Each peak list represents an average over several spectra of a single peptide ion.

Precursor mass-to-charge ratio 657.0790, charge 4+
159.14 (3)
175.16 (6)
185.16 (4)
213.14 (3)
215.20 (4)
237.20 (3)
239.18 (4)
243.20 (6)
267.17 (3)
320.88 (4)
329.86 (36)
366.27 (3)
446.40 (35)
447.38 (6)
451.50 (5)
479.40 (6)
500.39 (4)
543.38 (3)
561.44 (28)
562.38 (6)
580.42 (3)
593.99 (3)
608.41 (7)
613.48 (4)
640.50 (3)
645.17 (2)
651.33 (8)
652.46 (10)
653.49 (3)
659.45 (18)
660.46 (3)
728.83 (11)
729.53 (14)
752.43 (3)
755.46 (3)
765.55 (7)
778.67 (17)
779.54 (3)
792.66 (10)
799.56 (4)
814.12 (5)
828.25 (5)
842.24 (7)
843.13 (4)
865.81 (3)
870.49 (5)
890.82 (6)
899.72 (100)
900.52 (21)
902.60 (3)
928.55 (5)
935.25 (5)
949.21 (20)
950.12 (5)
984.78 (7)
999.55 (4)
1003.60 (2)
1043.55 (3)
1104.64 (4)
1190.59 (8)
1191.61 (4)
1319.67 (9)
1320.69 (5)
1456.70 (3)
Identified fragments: immonium W = 159.14, y_1 = 175.16, a_2 = 215.20, b_2 = 243.20, y_6^2+ = 329.86, y_4 = 446.40, y_4 M+1 = 447.38, b_4 = 479.40, b_8^2+ = 500.39, y_5 = 561.44, y_5 M+1 = 562.38, b_5 = 608.41, y_6-H2O = 640.50, y_7 = 729.53, b_6 = 755.46, b_12^2+ = 792.66, y_14^2+ = 814.12, b_13^2+ = 842.24, b_7 = 870.49, b_14^2+ = 899.72, b_15^2+ = 949.21, b_16^2+ = 984.78, b_8 = 999.55
Peptide: LEVHEFDEWIREVDVAPDGTIR
Assignment confidence: very high
Stretches of unproven order: L1-E2, V3-H4, W9-E12, G19-I21

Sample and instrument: The sample comes from Zea mays. Fragmentation type: HCD. Expect fragment mass errors of up to 0.5 m/z.